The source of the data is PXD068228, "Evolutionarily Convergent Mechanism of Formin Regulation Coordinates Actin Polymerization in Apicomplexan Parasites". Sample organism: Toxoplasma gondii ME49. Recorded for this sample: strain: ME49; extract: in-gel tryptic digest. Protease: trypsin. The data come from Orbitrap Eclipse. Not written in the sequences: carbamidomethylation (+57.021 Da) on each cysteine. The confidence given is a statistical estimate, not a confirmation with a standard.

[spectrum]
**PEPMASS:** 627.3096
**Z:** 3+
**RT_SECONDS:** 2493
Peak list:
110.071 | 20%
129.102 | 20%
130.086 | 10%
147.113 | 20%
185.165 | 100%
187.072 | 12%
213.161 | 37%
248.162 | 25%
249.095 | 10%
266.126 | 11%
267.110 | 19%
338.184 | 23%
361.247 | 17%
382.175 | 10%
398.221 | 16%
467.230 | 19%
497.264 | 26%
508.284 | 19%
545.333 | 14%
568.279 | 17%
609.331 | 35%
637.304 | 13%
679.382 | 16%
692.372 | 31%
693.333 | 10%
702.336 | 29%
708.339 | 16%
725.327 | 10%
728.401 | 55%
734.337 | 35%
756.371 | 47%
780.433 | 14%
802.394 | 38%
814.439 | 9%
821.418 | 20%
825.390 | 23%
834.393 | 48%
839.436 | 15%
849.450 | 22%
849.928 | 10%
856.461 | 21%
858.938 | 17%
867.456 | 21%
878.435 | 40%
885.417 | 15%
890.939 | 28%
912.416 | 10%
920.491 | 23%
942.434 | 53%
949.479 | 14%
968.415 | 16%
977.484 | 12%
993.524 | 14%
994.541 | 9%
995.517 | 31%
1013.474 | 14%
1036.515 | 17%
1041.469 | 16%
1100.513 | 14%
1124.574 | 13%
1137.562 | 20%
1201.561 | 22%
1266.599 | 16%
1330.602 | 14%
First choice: VLSLHETSAGEM(ox)TM(ox)LTK, confident, 99%
Modified residues: oxidation on M12 and oxidation on M14; Formula: C78H134N20O29S2; Intensity explained: 78%; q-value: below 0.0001; Protein match: Signal peptidase complex catalytic subunit SEC11 (TGME49_280740, A0A125YQA1); Protein positions: 142-158; Protein's organism: Toxoplasma gondii; Neutral mass: 1878.907 Da
Peak assignments: 147.113 y1, 248.162 y2, 361.247 y3, 508.284 y4, 609.331 y5, 756.371 y6, 885.417 y7, 942.434 y8, 1013.474 y9, 1100.513 y10, 1201.561 y11, 1330.602 y12, 734.337 y13^2, 834.393 y15^2, 890.939 y16^2, 213.161 b2, 679.382 b6, 780.433 b7, 867.456 b8, 995.517 b10, 1124.574 b11, 129.102 y1-H2O, 130.086 y1-NH3, 545.333 y5-CH4SO, 692.372 y6-CH4SO, 821.418 y7-CH4SO, 878.435 y8-CH4SO, 949.479 y9-CH4SO, 1036.515 y10-CH4SO, 1137.562 y11-CH4SO, 1266.599 y12-CH4SO, 702.336 y13-CH4SO^2, 725.327 y13-H2O^2, 802.394 y15-CH4SO^2, 825.390 y15-H2O^2, 858.938 y16-CH4SO^2, 849.450 b8-H2O, 920.491 b9-H2O, 185.165 a2, 187.072 internal-GE, 249.095 internal-M(ox)T, 267.110 internal-HE, 338.184 internal-SLH, 467.230 internal-SLHE, 110.071 imm(H)